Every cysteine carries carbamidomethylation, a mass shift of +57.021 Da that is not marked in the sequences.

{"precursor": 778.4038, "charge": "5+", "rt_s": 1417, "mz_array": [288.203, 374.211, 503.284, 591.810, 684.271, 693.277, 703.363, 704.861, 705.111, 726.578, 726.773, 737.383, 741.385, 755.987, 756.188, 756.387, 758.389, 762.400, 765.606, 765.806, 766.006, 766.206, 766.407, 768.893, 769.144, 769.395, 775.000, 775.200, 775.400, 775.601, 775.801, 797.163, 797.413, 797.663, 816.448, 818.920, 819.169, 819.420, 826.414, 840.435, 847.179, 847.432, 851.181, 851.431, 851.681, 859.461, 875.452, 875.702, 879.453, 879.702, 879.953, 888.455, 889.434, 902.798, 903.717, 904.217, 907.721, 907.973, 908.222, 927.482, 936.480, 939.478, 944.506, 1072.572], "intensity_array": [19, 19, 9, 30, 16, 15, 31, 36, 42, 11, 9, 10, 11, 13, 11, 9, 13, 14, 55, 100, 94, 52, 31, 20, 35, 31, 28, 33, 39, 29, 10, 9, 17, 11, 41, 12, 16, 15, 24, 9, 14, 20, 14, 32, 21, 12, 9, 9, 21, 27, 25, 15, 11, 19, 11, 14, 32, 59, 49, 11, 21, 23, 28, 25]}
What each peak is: 503.284 y4; 703.363 y6 +AE; 816.448 y7 +L; 944.506 y8 +Q; 591.810 y10^2 +TH; 756.387 y13^2 +VTE; 840.435 y15^2 +PA; 826.414 y22^3; 939.478 y26^3; 374.211 b3 +LM[Oxidation]L; 859.461 b7; 1072.572 b9 +VN; 769.395 b21^3; 902.798 b25^3; 936.480 b26^3 +T; 927.482 y8-NH3; 762.400 b14-NH3^2; 765.606 prec-CH4SO^5; 775.000 prec-NH3^5; 765.806 prec-CH4SO^5 M+1; 766.006 prec-CH4SO^5 M+2; 766.206 prec-CH4SO^5 M+3; 775.200 prec-NH3^5 M+1; 775.400 prec-NH3^5 M+2; 775.601 prec-NH3^5 M+3
ID: LM[Oxidation]LLEKDVNPGGKEETPGQRPAVTETHQLAELNEK - 0.90
Monoisotopic mass: 3886.9735 Da | Mass error: +2.3 ppm | Bonds covered: 13 of 34 | Taxon: Homo sapiens | Order taken from the database: L1-L3, L4-D7, V8-N9, P10-K13, E14-R20, V23-E25, A30-E31, L32-K35

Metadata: Source organism: Homo sapiens. Sample conditions: strain: HEK293T; material: cells; treatment: MAGED2 R446C bait; genotype: MAGED2 R446C. Enzymatic digestion was performed using trypsin. Spectra were acquired by HCD fragmentation.